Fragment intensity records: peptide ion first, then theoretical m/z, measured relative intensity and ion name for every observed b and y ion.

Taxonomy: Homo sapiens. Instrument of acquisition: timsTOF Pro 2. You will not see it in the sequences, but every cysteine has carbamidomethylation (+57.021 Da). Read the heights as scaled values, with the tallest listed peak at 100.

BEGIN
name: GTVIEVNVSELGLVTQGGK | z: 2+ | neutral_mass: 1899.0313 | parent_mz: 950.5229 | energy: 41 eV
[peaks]
mz 258.145 intens 67 <b3>
mz 371.229 intens 23 <b4>
mz 389.214 intens 100 <y4>
mz 490.262 intens 53 <y5>
mz 500.271 intens 63 <b5>
mz 589.330 intens 46 <y6>
mz 599.340 intens 55 <b6>
mz 702.414 intens 32 <y7>
mz 713.383 intens 30 <b7>
mz 759.436 intens 44 <y8>
mz 812.451 intens 57 <b8>
mz 872.520 intens 24 <y9>
mz 899.483 intens 44 <b9>
mz 1001.563 intens 22 <y10>
mz 1028.526 intens 55 <b10>
mz 1088.595 intens 28 <y11>
mz 1141.610 intens 41 <b11>
mz 1187.663 intens 24 <y12>
mz 1198.631 intens 19 <b12>
mz 1301.706 intens 6 <y13>
mz 1400.774 intens 23 <y14>
mz 1410.784 intens 20 <b14>
mz 1529.817 intens 28 <y15>
END

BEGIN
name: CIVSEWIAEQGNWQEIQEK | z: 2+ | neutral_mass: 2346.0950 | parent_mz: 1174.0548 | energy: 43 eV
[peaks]
mz 276.155 intens 39 <y2>
mz 404.214 intens 64 <y3>
mz 460.222 intens 100 <b4>
mz 517.298 intens 60 <y4>
mz 589.265 intens 36 <b5>
mz 646.341 intens 38 <y5>
mz 774.399 intens 18 <y6>
mz 775.344 intens 38 <b6>
mz 888.428 intens 81 <b7>
mz 959.466 intens 18 <b8>
mz 960.479 intens 55 <y7>
mz 1074.521 intens 8 <y8>
mz 1131.543 intens 47 <y9>
mz 1216.567 intens 56 <b10>
mz 1259.601 intens 41 <y10>
mz 1459.681 intens 42 <y12>
END

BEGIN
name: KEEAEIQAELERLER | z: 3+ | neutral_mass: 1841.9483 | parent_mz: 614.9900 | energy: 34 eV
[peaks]
mz 387.187 intens 36 <b3>
mz 572.309 intens 48 <y9^2+>
mz 573.347 intens 31 <y4>
mz 628.852 intens 74 <y10^2+>
mz 693.373 intens 81 <y11^2+>
mz 700.351 intens 6 <b6>
mz 728.891 intens 48 <y12^2+>
mz 793.413 intens 56 <y13^2+>
mz 857.934 intens 100 <y14^2+>
mz 1028.490 intens 34 <b9>
mz 1143.612 intens 11 <y9>
END

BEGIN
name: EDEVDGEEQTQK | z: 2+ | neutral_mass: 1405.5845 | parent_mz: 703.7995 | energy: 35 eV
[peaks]
mz 245.077 intens 100 <b2>
mz 374.119 intens 60 <b3>
mz 376.219 intens 55 <y3>
mz 473.188 intens 36 <b4>
mz 504.278 intens 54 <y4>
mz 633.320 intens 90 <y5>
mz 762.363 intens 44 <y6>
mz 819.384 intens 77 <y7>
mz 934.411 intens 70 <y8>
mz 1033.480 intens 56 <y9>
mz 1162.522 intens 65 <y10>
mz 1277.549 intens 53 <y11>
END

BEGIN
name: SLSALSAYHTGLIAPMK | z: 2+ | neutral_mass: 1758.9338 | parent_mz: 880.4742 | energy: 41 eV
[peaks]
mz 359.193 intens 73 <b4>
mz 375.206 intens 57 <y3>
mz 446.243 intens 42 <y4>
mz 472.277 intens 80 <b5>
mz 559.309 intens 61 <b6>
mz 672.411 intens 24 <y6>
mz 729.433 intens 19 <y7>
mz 793.409 intens 43 <b8>
mz 830.480 intens 100 <y8>
mz 1031.516 intens 44 <b10>
mz 1130.603 intens 18 <y10>
mz 1201.640 intens 59 <y11>
mz 1288.672 intens 58 <y12>
mz 1314.705 intens 21 <b13>
mz 1385.742 intens 26 <b14>
mz 1472.793 intens 42 <y14>
END

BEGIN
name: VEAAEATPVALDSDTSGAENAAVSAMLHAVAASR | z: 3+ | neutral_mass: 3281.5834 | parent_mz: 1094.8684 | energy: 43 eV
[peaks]
mz 300.155 intens 69 <b3>
mz 371.193 intens 63 <b4>
mz 500.235 intens 19 <b5>
mz 571.272 intens 59 <b6>
mz 642.348 intens 48 <y13^2+>
mz 672.320 intens 100 <b7>
mz 711.390 intens 68 <y7>
mz 868.441 intens 41 <b9>
mz 957.479 intens 52 <y20^2+>
mz 1026.551 intens 61 <y10>
mz 1058.508 intens 52 <y22^2+>
mz 1116.021 intens 49 <y23^2+>
mz 1172.563 intens 22 <y24^2+>
mz 1208.082 intens 50 <y25^2+>
mz 1212.652 intens 56 <y12>
mz 1306.143 intens 60 <y27^2+>
mz 1356.667 intens 37 <y28^2+>
mz 1392.185 intens 17 <y29^2+>
mz 1492.225 intens 56 <y31^2+>
END